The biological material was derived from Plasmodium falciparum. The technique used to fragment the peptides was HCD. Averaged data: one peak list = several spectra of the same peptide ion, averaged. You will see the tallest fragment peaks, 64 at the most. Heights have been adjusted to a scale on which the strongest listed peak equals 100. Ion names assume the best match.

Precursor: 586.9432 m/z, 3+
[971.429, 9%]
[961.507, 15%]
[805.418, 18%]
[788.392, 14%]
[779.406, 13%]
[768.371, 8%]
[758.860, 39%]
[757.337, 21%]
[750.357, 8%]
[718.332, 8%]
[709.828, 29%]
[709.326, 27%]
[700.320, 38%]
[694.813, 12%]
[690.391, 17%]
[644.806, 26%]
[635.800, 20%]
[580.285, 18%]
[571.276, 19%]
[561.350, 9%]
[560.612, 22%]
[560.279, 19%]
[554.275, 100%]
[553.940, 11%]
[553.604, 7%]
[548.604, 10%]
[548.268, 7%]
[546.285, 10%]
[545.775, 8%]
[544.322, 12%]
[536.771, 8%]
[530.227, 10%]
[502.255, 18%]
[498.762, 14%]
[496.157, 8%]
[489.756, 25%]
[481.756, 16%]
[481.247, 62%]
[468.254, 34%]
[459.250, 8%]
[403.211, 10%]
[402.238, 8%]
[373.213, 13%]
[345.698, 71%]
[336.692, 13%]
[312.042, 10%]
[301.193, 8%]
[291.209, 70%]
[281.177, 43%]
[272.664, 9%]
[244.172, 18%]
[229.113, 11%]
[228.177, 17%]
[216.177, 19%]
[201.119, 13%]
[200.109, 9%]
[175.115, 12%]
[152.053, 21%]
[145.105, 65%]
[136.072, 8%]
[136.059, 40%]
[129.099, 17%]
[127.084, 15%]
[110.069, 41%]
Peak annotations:
m/z 291.21: y1
m/z 561.35: y3
m/z 281.18: y3^2
m/z 690.39: y4
m/z 345.70: y4^2
m/z 805.42: y5
m/z 403.21: y5^2
m/z 961.51: y7
m/z 481.25: y7^2
m/z 545.78: y8^2
m/z 244.17: b1
m/z 373.21: b2
m/z 502.26: b3
m/z 544.32: y3-17
m/z 272.66: y3-17^2
m/z 336.69: y4-18^2
m/z 788.39: y5-17
m/z 536.77: y8-18^2
m/z 580.29: y9-98^2
m/z 644.81: y10-98^2
m/z 709.33: y11-98^2
m/z 571.28: b4-98
m/z 700.32: b5-98
m/z 757.34: b6-98
m/z 971.43: b8-98
m/z 216.18: a1
m/z 554.28: parent-98^3
m/z 145.11: tag ion
m/z 481.76: y7^2 iso1
m/z 546.29: y8^2 iso1
m/z 709.83: y11-98^2 iso1
Proposed sequence: [iTRAQ4plex]-VEES[Phospho]EGVDENRK[iTRAQ4plex] (prob. 99%)
Chemical formula: C63[13C]6H116N19[15N]2O30P
Monoisotopic mass: 1757.8077 Da
Order taken from the database: G6-V7, N10-R11